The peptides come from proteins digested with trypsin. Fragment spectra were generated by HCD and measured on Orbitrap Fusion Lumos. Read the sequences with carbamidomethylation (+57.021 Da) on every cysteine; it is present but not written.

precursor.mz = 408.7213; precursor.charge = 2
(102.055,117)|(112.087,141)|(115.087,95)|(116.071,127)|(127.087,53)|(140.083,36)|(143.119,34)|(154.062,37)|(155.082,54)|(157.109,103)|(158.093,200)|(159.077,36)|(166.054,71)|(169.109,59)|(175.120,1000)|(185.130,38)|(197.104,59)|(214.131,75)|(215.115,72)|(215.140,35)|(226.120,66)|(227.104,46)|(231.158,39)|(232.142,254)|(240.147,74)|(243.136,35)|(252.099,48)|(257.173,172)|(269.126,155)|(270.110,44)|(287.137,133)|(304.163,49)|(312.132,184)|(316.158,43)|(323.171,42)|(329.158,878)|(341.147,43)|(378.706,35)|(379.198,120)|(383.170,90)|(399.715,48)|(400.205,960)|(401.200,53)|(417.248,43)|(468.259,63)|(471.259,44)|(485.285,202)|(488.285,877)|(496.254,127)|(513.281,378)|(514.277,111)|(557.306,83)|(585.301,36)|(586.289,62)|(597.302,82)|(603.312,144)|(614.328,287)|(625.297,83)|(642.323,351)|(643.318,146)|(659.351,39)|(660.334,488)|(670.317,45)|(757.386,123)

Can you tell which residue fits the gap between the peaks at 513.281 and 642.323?
The two peaks differ by 129.042; this matches glutamate (E), residue mass 129.043.

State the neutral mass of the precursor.
Result 815.428 Da; calc: (m/z − 1.00728) × 2.

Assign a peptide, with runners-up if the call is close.
RGDALER
Conf.: 99%

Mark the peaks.
102.055 -> imm. E; 112.087 -> imm. R-NH3; 157.109 -> y1-H2O; 158.093 -> y1-NH3; 175.120 -> y1; 185.130 -> int. AL; 197.104 -> b2-NH3; 214.131 -> b2; 215.140 -> int. LE-CO; 243.136 -> int. LE; 287.137 -> y2-NH3; 304.163 -> y2; 312.132 -> b3-NH3; 329.158 -> b3; 383.170 -> b4-NH3; 399.715 -> precursor-H2O 2+; 400.205 -> precursor-NH3 2+; 417.248 -> y3; 471.259 -> y4-NH3; 485.285 -> a5; 488.285 -> y4; 496.254 -> b5-NH3; 513.281 -> b5; 585.301 -> y5-H2O; 586.289 -> y5-NH3; 603.312 -> y5; 614.328 -> a6; 625.297 -> b6-NH3; 642.323 -> b6; 660.334 -> y6

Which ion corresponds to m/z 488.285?
m/z 488.285, ion y4, the last 4 residues (ALER), charge 1+.

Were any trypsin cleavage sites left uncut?
1, C-terminal to R1.

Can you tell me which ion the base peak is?
The m/z 175.120 peak is y1, meaning the last residue (R), charge 1+.